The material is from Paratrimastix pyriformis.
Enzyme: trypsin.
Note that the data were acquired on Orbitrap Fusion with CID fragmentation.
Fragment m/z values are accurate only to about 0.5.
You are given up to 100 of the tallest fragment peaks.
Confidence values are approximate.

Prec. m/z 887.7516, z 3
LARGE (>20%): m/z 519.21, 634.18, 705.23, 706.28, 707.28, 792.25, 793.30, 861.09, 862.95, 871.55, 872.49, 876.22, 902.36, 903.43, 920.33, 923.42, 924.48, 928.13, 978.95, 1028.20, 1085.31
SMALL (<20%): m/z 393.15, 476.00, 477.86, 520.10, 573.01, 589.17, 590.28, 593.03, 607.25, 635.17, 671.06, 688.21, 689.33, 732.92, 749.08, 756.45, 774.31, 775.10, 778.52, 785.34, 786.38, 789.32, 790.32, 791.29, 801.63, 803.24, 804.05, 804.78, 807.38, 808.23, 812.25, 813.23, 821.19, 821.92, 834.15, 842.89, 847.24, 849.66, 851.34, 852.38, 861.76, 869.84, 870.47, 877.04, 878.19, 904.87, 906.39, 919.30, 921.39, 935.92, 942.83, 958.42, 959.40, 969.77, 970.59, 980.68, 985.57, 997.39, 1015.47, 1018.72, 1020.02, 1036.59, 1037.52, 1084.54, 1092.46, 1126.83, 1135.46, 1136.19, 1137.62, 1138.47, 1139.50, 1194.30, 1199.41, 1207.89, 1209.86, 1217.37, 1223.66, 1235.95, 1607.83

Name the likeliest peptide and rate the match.
NDYTLVTIGDDGFLTLMSADNETR (99%)

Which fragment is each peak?
b3 (393.15); b4-H2O (476.00); y4 (519.21); y4 isotope (520.10); b5-H2O (589.17); b5 (607.25); y5 (634.18); y5 isotope (635.17); b6-H2O or y6-NH3 (688.21); b6-NH3 (689.33); y6 (705.23); b6 or b13 2+ (706.28); y14 2+ (785.34); b7-H2O (789.32); y7 (792.25); y7 isotope (793.30); b7 (807.38); b7 isotope (808.23); b15 2+ (813.23); y15 2+ (842.89); b16-H2O 2+ (861.09); b16 2+ (869.84); y16 2+ (871.55); b8-H2O (902.36); b8 (920.33); b8 isotope (921.39); y8 (923.42); y8 isotope (924.48); y17 2+ (928.13); b17 2+ (935.92); b9-H2O (959.40); b18 2+ or y18 2+ (978.95); y19 2+ (1028.20); y20 2+ (1084.54); b10 (1092.46); y21 2+ (1135.46)